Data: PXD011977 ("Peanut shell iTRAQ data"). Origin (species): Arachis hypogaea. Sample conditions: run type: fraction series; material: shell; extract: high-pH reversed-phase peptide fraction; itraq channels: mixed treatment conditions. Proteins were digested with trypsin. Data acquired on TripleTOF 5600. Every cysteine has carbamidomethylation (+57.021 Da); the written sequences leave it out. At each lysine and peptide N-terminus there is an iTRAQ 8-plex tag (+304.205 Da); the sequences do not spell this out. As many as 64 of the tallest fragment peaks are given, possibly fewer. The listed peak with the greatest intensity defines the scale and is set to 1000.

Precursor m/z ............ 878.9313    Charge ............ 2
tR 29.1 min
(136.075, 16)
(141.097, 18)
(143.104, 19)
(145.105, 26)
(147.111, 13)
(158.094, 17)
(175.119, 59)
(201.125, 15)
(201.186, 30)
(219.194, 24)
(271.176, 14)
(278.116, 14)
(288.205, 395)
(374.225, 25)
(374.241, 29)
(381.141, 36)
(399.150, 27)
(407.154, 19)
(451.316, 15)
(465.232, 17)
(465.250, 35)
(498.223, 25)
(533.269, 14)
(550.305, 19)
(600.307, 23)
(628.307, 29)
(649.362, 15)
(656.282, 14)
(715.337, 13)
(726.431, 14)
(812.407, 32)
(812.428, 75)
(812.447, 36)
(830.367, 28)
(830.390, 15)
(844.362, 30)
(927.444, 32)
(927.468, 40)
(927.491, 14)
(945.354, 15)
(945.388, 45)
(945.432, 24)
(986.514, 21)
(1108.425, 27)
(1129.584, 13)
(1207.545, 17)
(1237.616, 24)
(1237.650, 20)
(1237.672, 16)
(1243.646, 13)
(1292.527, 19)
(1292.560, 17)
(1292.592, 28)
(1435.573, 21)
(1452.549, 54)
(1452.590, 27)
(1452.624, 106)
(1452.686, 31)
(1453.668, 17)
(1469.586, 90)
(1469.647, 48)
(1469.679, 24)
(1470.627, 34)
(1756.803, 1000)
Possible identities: {"CYSDDYVFDIR": 0.99}
Modifications: only the fixed ones | Molecular formula: C71[13C]7H113N18[15N]O25S | Calculated mass: 1755.8081 Da | Precursor mass error: +22.7 ppm | Matched intensity: 30%
Matched peaks: {"136.075": "Imm-Y", "158.094": "y1-NH3", "175.119": "y1", "271.176": "y2-NH3", "288.205": "y2", "465.250": "b1", "533.269": "y4-NH3", "550.305": "y4", "600.307": "a2", "628.307": "b2", "649.362": "y5", "715.337": "b3", "812.428": "y6", "830.367": "b4", "927.468": "y7", "945.388": "b5", "1207.545": "b7", "1292.592": "y10", "1469.647": "b9"}